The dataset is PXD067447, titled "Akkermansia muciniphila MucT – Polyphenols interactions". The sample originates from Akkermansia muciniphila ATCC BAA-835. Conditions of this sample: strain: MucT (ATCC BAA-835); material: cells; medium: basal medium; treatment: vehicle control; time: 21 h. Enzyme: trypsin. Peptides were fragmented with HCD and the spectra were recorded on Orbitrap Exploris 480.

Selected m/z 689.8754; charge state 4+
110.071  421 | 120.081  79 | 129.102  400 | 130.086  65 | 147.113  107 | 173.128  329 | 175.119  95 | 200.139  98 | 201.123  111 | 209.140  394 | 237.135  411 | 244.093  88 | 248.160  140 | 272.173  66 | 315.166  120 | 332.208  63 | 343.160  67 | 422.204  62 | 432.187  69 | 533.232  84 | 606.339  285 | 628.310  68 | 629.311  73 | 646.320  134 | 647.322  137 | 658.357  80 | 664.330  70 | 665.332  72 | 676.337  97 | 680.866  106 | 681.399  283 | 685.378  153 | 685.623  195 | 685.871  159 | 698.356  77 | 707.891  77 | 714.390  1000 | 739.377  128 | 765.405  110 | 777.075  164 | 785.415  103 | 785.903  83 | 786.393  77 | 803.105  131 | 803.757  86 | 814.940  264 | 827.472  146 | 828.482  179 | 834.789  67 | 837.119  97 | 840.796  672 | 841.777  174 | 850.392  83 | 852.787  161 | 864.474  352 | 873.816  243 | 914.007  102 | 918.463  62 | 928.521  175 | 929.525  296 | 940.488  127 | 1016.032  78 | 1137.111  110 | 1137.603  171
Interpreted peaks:
- y1 +R, 175.119
- y7, 676.337
- y9 +LE, 918.463
- y19+++, 739.377
- y20+++ +L, 777.075
- y22+++ +NI, 852.787
- b2 +TV, 201.123
- b3 +N, 315.166
- a2, 173.128
- Imm-H, 110.071
- Imm-F, 120.081
Peptide: TVNILWEKQSNHLFKLEGSGDGKR, highly likely, 90%
Modified residues: none
Monoisotopic mass: 2755.4406 Da
Intensity explained: 16%
Backbone bonds with an ion: 7 of 23
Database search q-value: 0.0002
Species: Akkermansia muciniphila